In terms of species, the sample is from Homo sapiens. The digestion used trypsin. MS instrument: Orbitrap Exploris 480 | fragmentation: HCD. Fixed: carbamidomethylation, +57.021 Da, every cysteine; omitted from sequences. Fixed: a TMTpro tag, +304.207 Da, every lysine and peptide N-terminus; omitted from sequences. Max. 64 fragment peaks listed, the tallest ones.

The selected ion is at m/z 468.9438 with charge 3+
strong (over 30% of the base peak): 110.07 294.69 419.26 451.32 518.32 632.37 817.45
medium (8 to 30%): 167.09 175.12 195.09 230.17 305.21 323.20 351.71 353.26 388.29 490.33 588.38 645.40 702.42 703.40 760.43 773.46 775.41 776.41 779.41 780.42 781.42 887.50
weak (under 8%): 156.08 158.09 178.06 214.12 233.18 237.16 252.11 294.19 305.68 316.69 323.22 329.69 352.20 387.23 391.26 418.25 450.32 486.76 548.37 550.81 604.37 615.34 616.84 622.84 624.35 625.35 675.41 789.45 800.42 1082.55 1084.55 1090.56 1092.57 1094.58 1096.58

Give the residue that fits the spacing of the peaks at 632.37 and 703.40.
The match is alanine (A): gap 71.03, residue mass 71.04.

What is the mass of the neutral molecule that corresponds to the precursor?
M = (m/z − 1.00728) × 3 = 1403.810 Da.

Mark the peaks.
  110.07 imm(H)
  167.09 int(GH-28)
  195.09 int(GH)
  214.12 int(VN)
  252.11 int(GGH)
  294.69 y2^2+
  305.21 tag ion
  323.20 y3^2+
  351.71 y4^2+
  387.23 y5^2+
  391.26 a1
  419.26 b1
  451.32 y1
  490.33 a2
  518.32 b2
  588.38 y2
  604.37 a3
  615.34 b3-17
  632.37 b3
  645.40 y3
  675.41 a4
  702.42 y4
  703.40 b4
  760.43 b5
  773.46 y5
  789.45 a6
  800.42 b6-17
  817.45 b6
  887.50 y6

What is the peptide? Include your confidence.
1) NVNAGGHK - very high

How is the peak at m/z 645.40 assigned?
At m/z 645.40 the ion is y3, which denotes the last 3 residues (GHK), charge 1+.

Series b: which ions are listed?
b1, b2, b3, b4, b5 and b6.

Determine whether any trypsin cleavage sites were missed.
The peptide contains none.

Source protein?
Non-selective voltage-gated ion channel VDAC1 (VDAC1, P21796), residues 267 to 274.